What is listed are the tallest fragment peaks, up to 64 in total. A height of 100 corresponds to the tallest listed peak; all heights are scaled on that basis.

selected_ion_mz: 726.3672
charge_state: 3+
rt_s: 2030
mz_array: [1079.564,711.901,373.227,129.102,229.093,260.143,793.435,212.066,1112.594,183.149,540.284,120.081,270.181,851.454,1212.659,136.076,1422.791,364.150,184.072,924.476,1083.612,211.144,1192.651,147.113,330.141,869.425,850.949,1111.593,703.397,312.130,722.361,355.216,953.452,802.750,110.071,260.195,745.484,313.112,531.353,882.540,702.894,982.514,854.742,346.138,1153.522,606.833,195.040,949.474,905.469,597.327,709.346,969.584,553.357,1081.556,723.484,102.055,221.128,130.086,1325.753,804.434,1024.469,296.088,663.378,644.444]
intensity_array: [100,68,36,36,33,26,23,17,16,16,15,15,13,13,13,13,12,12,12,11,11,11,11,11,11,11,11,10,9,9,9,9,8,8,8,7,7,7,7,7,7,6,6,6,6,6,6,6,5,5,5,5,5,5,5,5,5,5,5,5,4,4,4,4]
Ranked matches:
1. NNTFDYPIENSHTLGTLLK, 99%
Mods: none | Molecular formula: C97H149N25O32 | Theoretical neutral mass: 2176.0800 Da | Mass error: -0.1 ppm | Explained intensity: 55% | Source protein: Sulfatase (Amuc_0953, B2UQQ0)
Peaks accounted for: {"y13++": 711.901, "y1-H2O+": 129.102, "b2+": 229.093, "y14++": 793.435, "b2-NH3+": 212.066, "internal PI-CO": 183.149, "F immonium": 120.081, "y15++ isotope": 851.454, "y11+": 1212.659, "Y immonium": 136.076, "y13+": 1422.791, "internal TFD": 364.150, "y16++": 924.476, "y10+": 1083.612, "internal PI": 211.144, "y1+": 147.113, "b3+": 330.141, "y15++": 850.949, "y13-NH3++": 703.397, "b3-H2O+": 312.130, "H immonium": 110.071, "y2+": 260.195, "y7+": 745.484, "b3-NH3+": 313.112, "y5+": 531.353, "y8+": 882.540, "y13-H2O++": 702.894, "internal TFD-H2O": 346.138, "y11++": 606.833, "y9+": 969.584, "E immonium": 102.055, "y1-NH3+": 130.086, "y12+": 1325.753, "y12++": 663.378, "y6+": 644.444}
Probable co-eluting peptide: MKIPLFFNNTAR/2 at m/z 726.40, with b2+ 260.143, b3+ 373.227, y6+ 722.361, y7+ 869.425, y8+ 982.514, y9+ 1079.564, y10+ 1192.651

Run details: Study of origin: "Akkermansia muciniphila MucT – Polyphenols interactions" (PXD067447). The sample was obtained from Akkermansia muciniphila ATCC BAA-835. Conditions of this sample: strain: MucT (ATCC BAA-835); material: cells; medium: basal medium; treatment: vehicle control; time: 12 h. Peptides were produced with trypsin as the protease. The peptide ions were fragmented by HCD; the mass spectrometer was Orbitrap Exploris 480.